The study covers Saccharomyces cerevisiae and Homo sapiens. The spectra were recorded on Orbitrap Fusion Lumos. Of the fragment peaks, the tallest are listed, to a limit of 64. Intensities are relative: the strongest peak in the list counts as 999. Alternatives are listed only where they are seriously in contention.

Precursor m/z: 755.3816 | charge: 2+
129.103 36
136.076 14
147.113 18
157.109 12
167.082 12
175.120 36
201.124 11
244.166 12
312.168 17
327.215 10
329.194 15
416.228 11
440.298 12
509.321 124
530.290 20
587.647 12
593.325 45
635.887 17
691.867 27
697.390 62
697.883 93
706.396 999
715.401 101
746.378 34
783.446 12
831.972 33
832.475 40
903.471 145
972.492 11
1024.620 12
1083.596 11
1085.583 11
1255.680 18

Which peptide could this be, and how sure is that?
RAVLS(+79.97)PGSVFSPGR (0.99)

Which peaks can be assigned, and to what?
175.120: y1+
329.194: y3+
416.228: y4+
903.471: y9+
327.215: b3+
440.298: b4+
157.109: y1-H2O+
312.168: y3-NH3+
972.492: y10-H3PO4+
1085.583: y11-H3PO4+
1255.680: y13-H3PO4+
509.321: b5-H3PO4+
1083.596: b11-H3PO4+
706.396: precursor-H3PO4++
746.378: precursor-H2O++

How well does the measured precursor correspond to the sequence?
By calculation the m/z is 755.3823, which means an error of -0.9 ppm.

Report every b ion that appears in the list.
b3 and b4.

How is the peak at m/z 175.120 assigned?
Assignment for m/z 175.120: y1+, i.e. the last residue (R), charge 1+.

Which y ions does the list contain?
y1, y3, y4 and y9.